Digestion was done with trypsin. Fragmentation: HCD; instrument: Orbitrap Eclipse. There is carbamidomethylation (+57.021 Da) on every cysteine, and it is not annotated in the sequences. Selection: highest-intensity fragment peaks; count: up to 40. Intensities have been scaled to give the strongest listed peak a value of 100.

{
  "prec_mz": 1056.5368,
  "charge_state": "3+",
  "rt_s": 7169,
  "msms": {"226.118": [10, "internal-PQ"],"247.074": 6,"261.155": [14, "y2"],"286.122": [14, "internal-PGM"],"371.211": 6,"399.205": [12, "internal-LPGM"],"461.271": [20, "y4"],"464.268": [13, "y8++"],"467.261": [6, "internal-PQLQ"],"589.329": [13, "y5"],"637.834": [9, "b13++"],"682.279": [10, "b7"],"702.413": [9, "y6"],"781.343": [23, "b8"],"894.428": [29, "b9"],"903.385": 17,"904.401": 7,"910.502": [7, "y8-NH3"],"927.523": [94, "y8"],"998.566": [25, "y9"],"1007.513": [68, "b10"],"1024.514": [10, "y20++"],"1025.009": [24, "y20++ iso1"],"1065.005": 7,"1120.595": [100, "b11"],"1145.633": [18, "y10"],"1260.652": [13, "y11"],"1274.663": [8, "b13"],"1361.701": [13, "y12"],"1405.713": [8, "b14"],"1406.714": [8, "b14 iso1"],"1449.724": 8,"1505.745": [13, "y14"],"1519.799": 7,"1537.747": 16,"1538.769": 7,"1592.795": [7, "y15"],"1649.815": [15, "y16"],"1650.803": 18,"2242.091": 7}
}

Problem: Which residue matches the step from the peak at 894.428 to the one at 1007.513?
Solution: Gap: 113.085 | Match: leucine or isoleucine (L/I) | Residue mass: 113.084

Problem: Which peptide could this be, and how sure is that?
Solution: TGEGEHAVLLLPGMLGSGSTDFAPQLQSLNK
P(correct): 99%
Competing matches: none

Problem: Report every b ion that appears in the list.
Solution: b7, b8, b9, b10, b11, b13 and b14.